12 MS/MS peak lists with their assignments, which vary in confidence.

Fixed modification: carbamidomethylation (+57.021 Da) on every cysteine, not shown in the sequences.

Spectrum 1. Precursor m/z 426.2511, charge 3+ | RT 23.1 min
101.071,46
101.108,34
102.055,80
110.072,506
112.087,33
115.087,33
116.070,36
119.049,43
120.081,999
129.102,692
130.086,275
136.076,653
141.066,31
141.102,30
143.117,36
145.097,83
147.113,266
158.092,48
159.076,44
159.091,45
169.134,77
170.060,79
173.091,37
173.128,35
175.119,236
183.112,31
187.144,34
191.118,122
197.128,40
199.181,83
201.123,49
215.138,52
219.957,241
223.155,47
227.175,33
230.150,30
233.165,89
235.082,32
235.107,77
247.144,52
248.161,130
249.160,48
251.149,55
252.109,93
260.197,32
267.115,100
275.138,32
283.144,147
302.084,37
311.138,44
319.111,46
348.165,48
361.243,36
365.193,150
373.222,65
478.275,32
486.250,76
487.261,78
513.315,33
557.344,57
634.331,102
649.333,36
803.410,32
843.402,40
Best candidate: KYFLNHILTK
Conf.: very likely
Chemical formula: C62H97N15O14 | Intensity explained: 65% | Source protein: Vesicle-fusing ATPase (PF3D7_0303000, O77313)
Annotation:
101.11 a1+
110.07 immonium H
116.07 y2-NH3++
120.08 immonium F
129.10 y1-H2O+
130.09 y1-NH3+
136.08 immonium Y
147.11 y1+
187.14 LT-CO internal
197.13 LT-H2O internal
199.18 IL-CO internal
215.14 LT internal
223.16 HI-CO internal
227.18 IL internal
230.15 y2-H2O+
248.16 y2+
251.15 HI internal
252.11 NH internal
275.14 b2-NH3+
283.14 YF-CO internal
311.14 YF internal
361.24 y3+
365.19 LNH internal
478.28 LNHI internal
649.33 b5-NH3+
803.41 b6+

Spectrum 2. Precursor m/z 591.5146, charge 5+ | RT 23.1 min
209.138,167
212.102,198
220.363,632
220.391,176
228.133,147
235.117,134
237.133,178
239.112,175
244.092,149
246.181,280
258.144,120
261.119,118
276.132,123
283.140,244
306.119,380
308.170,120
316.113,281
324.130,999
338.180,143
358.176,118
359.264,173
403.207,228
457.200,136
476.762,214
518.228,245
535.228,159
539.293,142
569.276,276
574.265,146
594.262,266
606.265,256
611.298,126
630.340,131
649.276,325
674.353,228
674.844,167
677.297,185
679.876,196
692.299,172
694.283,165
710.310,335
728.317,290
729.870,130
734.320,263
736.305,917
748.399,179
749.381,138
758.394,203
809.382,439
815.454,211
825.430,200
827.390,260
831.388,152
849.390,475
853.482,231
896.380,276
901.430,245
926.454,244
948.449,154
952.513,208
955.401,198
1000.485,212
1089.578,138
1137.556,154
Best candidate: no confident match

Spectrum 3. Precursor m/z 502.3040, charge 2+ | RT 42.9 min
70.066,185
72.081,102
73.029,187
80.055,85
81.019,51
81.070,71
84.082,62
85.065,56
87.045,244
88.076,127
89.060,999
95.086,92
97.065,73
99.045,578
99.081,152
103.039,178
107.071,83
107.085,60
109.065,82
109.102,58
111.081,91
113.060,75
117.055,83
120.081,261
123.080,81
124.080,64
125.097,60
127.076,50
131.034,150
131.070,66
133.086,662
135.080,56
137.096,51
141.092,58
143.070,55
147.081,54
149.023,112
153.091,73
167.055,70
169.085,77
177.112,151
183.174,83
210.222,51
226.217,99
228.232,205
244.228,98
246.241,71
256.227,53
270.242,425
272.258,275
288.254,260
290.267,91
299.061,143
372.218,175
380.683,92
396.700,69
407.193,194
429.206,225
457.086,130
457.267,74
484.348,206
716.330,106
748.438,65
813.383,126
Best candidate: not identified

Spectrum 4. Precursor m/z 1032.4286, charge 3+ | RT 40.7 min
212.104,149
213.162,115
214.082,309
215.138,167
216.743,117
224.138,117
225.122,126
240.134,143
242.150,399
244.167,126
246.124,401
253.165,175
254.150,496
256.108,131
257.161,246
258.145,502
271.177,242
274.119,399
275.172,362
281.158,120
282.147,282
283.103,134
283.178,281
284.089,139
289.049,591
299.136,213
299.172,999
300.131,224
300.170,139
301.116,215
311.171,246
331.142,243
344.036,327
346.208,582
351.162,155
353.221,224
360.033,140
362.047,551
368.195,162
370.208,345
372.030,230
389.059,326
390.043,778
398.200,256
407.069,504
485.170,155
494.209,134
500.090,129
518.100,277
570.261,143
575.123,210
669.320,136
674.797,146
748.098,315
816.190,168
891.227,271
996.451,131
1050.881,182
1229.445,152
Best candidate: no peptide assigned

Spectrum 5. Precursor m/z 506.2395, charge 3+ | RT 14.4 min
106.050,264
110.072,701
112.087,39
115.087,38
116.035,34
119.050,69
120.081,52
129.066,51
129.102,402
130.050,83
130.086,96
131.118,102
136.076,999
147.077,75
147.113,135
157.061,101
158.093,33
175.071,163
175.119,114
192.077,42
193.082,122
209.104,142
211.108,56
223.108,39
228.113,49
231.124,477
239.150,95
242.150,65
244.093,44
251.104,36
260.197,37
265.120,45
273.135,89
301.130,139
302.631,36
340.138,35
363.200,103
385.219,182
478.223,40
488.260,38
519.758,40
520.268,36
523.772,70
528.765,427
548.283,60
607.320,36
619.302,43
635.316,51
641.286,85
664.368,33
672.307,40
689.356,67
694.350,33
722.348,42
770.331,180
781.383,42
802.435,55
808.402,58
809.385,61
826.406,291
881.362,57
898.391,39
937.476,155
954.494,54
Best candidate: EDNQGKNKNNNNK
Conf.: long shot
Annotation:
129.10 y1-H2O+
130.09 y1-NH3+
147.11 y1+
672.31 b6+
694.35 y12++

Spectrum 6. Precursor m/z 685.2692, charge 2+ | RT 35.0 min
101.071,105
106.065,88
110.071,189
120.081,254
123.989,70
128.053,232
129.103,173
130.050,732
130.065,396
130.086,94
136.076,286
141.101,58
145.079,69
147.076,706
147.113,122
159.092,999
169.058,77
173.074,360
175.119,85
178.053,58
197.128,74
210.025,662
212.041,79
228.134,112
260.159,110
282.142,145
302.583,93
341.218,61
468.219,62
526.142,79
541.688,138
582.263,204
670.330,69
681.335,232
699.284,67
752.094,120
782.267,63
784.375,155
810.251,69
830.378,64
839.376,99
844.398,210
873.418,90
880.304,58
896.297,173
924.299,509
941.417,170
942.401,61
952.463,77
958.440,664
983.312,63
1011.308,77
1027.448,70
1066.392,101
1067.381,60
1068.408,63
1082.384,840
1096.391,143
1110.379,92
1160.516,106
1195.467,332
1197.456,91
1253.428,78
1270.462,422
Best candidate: none found

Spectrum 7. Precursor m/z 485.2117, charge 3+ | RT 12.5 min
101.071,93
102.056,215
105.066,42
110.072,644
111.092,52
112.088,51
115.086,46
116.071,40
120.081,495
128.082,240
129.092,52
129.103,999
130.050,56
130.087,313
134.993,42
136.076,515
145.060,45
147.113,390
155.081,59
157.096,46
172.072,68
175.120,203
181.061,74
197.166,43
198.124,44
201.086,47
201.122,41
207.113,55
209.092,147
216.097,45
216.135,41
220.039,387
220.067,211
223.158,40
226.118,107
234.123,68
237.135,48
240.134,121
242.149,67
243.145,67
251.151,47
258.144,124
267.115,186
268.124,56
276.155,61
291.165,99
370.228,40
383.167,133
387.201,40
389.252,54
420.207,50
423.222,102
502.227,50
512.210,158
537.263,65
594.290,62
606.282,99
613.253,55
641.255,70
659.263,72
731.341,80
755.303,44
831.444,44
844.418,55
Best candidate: EDREENSGNFEK
Conf.: near certain
Chemical formula: C58H88N18O26 | Intensity explained: 41% | Source protein: Single-strand telomeric DNA-binding protein GBP2, putative (PF3D7_1006800, Q8IJX3)
Annotation:
102.06 a1+
112.09 immonium R-NH3
120.08 immonium F
129.10 y1-H2O+
130.09 y1-NH3+
147.11 y1+
258.14 y2-H2O+
276.16 y2+
383.17 b3-H2O+
423.22 y3+
512.21 b4-H2O+
537.26 y4+
594.29 y5+
641.26 b5-H2O+
659.26 b5+
755.30 b6-H2O+

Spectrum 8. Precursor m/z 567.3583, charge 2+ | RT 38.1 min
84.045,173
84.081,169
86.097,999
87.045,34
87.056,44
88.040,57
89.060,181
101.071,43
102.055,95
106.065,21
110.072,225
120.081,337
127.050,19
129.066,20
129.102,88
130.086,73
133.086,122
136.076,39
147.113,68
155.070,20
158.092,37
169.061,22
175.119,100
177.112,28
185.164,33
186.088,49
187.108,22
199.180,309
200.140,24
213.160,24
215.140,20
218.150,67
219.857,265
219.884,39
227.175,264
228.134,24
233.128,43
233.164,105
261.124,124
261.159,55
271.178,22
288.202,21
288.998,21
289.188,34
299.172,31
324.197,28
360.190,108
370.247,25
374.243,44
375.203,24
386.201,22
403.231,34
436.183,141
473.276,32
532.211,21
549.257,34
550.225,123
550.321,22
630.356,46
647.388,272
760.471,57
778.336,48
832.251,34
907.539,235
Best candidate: IIFIPYVIR
Conf.: likely
Annotation:
86.10 immonium L/I
120.08 immonium F
136.08 immonium Y
158.09 y1-NH3+
175.12 y1+
185.16 VI-CO internal
199.18 a2+
213.16 VI internal
227.18 b2+
233.13 PY-CO internal
233.16 IF-CO internal
261.12 PY internal
261.16 IF internal
271.18 y2-NH3+
288.20 y2+
324.20 y5++
360.19 PYV internal
370.25 y3-NH3+
374.24 b3+
473.28 IPYV internal
630.36 y5-NH3+
647.39 y5+
760.47 y6+
907.54 y7+

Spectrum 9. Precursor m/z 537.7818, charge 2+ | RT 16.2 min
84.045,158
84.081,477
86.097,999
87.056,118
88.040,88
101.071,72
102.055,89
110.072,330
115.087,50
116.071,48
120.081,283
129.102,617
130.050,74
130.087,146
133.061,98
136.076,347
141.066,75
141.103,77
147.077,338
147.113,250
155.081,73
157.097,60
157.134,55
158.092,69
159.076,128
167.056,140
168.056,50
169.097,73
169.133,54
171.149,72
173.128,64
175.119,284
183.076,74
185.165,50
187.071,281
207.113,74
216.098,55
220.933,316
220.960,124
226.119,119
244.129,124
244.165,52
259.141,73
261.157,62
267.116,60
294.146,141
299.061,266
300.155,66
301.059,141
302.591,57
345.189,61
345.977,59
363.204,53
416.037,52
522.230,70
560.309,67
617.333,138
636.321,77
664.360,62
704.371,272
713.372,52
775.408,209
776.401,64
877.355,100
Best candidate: GELASGANVTR
Conf.: very likely
Chemical formula: C43H75N15O17 | Intensity explained: 32% | Source protein: Cytochrome b-c1 complex subunit Rieske, putative (PF3D7_1439400, Q8IL75)
Annotation:
84.05 immonium E-H2O
86.10 immonium L/I
87.06 immonium N
102.06 immonium E
158.09 y1-NH3+
159.08 a2+
175.12 y1+
187.07 b2+
216.10 ASG internal
259.14 y2-NH3+
300.16 b3+
560.31 y5+
617.33 y6+
704.37 y7+
775.41 y8+

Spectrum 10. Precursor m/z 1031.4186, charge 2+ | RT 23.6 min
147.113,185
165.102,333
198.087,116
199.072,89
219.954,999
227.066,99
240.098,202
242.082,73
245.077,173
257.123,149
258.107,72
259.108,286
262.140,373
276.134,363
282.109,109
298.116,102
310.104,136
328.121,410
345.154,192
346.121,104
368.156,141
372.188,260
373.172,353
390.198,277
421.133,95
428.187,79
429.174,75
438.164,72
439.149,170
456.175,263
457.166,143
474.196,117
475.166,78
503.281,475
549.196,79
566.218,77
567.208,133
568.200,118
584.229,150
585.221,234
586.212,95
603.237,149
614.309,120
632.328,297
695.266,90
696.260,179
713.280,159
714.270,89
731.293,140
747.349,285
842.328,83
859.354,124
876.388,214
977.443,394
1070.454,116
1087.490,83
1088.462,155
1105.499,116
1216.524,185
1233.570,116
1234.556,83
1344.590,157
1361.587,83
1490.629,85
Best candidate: unknown

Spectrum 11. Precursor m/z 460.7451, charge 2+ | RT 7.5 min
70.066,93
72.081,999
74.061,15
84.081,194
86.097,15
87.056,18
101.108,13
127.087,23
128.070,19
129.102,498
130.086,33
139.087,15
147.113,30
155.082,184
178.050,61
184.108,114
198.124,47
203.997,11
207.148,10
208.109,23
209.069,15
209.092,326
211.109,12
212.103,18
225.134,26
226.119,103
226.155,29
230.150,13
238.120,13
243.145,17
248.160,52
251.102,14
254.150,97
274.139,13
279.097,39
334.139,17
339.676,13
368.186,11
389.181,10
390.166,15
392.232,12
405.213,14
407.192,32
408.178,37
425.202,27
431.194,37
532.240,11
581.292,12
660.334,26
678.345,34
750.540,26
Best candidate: KNDSSKNK
Conf.: toss-up
Annotation:
84.08 immonium K-NH3
87.06 immonium N
101.11 a1+
129.10 y1-H2O+
130.09 y1-NH3+
147.11 y1+
225.13 b2-H2O+
226.12 b2-NH3+
243.15 b2+
339.68 y6++
532.24 b5+
660.33 b6+
678.35 y6+

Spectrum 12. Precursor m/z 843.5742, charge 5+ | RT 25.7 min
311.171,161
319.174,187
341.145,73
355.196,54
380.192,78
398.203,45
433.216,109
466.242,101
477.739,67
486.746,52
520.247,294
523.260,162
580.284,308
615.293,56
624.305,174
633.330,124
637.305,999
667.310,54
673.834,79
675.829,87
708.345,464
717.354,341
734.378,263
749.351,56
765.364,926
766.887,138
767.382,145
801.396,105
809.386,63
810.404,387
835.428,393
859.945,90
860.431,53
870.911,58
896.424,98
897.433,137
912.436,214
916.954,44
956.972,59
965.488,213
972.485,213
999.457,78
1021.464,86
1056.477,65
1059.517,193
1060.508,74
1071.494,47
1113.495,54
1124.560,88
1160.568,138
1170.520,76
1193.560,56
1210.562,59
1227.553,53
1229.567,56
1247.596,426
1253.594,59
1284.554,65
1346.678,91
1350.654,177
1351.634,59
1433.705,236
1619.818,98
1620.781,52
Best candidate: not identified

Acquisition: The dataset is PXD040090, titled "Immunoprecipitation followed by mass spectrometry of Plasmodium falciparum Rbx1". This one is from Plasmodium falciparum 3D7. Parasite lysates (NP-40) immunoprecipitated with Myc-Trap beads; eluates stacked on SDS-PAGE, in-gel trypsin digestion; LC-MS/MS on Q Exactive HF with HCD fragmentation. Conditions of this sample: genotype: episomal PfRbx1-myc expression; treatment: Myc-Trap immunoprecipitation; extract: anti-Myc immunoprecipitate eluate. The digesting enzyme was trypsin. Mass spectrometer Q Exactive HF, fragmentation HCD.